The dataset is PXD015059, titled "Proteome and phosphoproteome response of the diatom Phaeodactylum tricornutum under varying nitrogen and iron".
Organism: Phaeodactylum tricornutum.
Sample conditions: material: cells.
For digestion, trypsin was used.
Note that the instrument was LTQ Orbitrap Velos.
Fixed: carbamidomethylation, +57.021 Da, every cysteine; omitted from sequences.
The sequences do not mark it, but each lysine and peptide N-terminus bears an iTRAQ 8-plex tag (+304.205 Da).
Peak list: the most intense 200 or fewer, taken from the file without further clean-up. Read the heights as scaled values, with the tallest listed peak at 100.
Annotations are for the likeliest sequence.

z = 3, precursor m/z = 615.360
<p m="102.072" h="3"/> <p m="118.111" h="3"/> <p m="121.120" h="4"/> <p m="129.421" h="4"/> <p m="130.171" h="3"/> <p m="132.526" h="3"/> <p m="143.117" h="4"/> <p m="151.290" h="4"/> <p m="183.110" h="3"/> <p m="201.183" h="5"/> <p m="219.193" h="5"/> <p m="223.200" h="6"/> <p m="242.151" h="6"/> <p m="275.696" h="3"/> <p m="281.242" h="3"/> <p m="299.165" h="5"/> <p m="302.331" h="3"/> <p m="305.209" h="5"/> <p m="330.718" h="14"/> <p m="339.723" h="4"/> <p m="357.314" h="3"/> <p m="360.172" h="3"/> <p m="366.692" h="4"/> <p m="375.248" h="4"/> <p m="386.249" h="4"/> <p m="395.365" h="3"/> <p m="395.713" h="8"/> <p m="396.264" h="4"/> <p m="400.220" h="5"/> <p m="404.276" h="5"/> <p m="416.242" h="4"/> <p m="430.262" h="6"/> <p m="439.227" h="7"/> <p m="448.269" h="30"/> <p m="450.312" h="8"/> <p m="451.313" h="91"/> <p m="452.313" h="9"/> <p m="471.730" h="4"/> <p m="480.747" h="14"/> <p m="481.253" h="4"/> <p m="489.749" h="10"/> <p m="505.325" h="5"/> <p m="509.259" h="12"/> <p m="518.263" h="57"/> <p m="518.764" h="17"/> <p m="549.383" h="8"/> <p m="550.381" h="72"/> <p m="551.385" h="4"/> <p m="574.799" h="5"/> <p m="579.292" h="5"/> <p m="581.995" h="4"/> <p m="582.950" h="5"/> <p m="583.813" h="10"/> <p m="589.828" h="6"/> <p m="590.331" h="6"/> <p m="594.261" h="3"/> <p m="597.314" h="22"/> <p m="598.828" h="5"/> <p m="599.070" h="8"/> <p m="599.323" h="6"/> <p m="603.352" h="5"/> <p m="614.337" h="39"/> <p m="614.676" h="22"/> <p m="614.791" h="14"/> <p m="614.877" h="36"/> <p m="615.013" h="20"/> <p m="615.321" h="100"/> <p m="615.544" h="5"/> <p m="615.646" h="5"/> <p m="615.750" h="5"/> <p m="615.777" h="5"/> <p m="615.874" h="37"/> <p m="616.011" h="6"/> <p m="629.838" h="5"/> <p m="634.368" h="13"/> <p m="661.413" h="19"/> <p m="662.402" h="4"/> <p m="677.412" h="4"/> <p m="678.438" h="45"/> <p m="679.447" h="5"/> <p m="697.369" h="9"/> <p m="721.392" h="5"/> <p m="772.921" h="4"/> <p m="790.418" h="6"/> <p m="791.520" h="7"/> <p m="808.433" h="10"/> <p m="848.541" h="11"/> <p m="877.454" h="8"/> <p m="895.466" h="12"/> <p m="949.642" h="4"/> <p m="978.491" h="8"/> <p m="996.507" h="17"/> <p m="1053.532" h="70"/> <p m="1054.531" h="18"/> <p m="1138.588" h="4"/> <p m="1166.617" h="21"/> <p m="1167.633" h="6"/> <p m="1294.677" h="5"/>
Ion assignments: 451.313 y1, 550.381 y2, 275.696 y2++, 678.438 y3, 339.723 y3++, 791.520 y4, 396.264 y4++, 848.541 y5, 505.325 b2, 634.368 b3, 721.392 b4, 808.433 b5, 895.466 b6, 996.507 b7, 1053.532 b8, 1166.617 b9, 1294.677 b10, 661.413 y3-NH3, 790.418 b5-H2O, 877.454 b6-H2O, 978.491 b7-H2O, 305.209 whole tag, 118.111 reporter, 121.120 reporter, 452.313 y1 isotope, 551.385 y2 isotope, 679.447 y3 isotope, 1054.531 b8 isotope
Possible sequences:
1. SIESSSTGLQVK: 99%
Modified residues: only the fixed ones | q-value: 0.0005 | Protein match: Uncharacterized protein (PTTT1_LOCUS25120, A0A8J9X2W2) | Protein positions: 71-82 | Taxon: Phaeodactylum tricornutum | Observed mass: 1843.058 Da